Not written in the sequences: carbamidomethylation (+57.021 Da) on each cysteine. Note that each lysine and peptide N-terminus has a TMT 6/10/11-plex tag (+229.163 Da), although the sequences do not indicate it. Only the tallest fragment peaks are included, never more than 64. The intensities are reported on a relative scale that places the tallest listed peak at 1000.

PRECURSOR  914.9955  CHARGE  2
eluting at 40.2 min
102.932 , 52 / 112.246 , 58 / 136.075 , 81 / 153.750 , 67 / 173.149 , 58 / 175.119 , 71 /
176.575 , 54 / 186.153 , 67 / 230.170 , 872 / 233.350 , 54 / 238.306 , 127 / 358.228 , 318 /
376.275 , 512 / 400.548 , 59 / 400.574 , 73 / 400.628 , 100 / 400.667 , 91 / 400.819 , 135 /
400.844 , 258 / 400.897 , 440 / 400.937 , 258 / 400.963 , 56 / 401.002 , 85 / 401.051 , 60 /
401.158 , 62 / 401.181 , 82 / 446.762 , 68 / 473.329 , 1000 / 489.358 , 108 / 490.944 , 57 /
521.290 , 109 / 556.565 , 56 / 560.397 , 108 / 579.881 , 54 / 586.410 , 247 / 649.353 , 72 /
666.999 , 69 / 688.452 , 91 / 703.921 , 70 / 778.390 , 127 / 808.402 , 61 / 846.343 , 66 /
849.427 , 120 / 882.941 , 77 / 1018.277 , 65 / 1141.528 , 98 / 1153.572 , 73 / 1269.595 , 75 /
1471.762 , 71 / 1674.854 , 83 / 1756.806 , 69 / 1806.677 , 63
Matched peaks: imm(Y) at 136.075; intact tag at 230.170; b1 at 358.228; y1 at 376.275; y2 at 489.358; b2 at 521.290; y3 at 560.397; b3 at 649.353; y4 at 688.452; b4 at 778.390; b5 at 849.427; b7 at 1141.528; b8 at 1269.595; y10 at 1471.762
Suggested sequence: QYQEAYEQALK
Conf.: 99%
PTMs: only the fixed ones
Monoisotopic mass: 1827.9773 Da
Precursor mass error: -0.4 ppm
Explained intensity: 38%
Cleavages seen: 9 of 10
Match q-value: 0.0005
Taxon: Rattus norvegicus

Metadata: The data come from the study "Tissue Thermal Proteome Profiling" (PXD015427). This sample is of Rattus norvegicus origin. Digestion protease: trypsin. Instrument and fragmentation method: Q Exactive, HCD.